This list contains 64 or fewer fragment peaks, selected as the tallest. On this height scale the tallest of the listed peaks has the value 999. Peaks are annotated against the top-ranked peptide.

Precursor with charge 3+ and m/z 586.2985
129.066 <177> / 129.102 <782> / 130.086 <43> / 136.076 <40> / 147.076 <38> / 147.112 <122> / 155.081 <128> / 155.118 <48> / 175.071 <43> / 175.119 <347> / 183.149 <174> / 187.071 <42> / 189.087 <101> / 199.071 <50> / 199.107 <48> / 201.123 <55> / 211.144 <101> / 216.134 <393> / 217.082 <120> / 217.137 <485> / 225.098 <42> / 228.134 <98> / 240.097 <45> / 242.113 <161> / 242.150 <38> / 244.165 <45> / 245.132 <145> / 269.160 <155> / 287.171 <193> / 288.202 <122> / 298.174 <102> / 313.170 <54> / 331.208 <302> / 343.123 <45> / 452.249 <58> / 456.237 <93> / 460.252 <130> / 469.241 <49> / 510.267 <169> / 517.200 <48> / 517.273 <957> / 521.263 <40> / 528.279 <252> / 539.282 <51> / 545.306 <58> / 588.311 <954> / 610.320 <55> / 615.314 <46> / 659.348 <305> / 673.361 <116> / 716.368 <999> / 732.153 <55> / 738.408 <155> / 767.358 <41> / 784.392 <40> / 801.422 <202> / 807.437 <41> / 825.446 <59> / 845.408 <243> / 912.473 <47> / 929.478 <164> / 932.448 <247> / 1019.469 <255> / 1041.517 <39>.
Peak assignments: 129.066 = int GA | 147.076 = int SS-28 | 155.081 = int PG | 175.071 = int SS | 175.119 = y1 | 183.149 = int PL-28 | 187.071 = int EG | 189.087 = int SE-28 | 199.071 = int SE-18 | 199.107 = b2-17 | 201.123 = int LS | 211.144 = int PL | 216.134 = b2 | 217.082 = int SE | 242.113 = int PGS | 269.160 = b3-18 | 287.171 = b3 | 298.174 = int SPL | 313.170 = b7^2 | 331.208 = y3 | 452.249 = int PGSPL | 460.252 = y4 | 510.267 = b6-18 | 517.273 = y5 | 521.263 = b11^2 | 528.279 = b6 | 539.282 = int PGSPLS | 588.311 = y6 | 615.314 = y13^2 | 659.348 = y7 | 716.368 = y8 | 738.408 = b8 | 807.437 = b9-18 | 825.446 = b9 | 845.408 = y9 | 912.473 = b10 | 932.448 = y10 | 1019.469 = y11 | 1041.517 = b11
Best candidate: SKAPGSPLSSEGAAGEGVR
Confidence: 0.99
Could also be: -
PTMs: none | Precursor error: -0.8 ppm | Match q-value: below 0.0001 | Protein match: CapZ-interacting protein (RCSD1, Q6JBY9) | Residues: 211-229 | Protein's organism: Homo sapiens | Neutral mass: 1755.874 Da

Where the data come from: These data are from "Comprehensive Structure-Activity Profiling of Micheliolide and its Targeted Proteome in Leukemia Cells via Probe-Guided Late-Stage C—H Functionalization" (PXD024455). Taxon: Homo sapiens. The sample: strain: M9-ENL1; material: cell lysate; extract: neutravidin pull-down with biotinylated micheliolide probe. The digest was prepared with trypsin. The spectra come from Q Exactive Plus, and fragmentation was by HCD.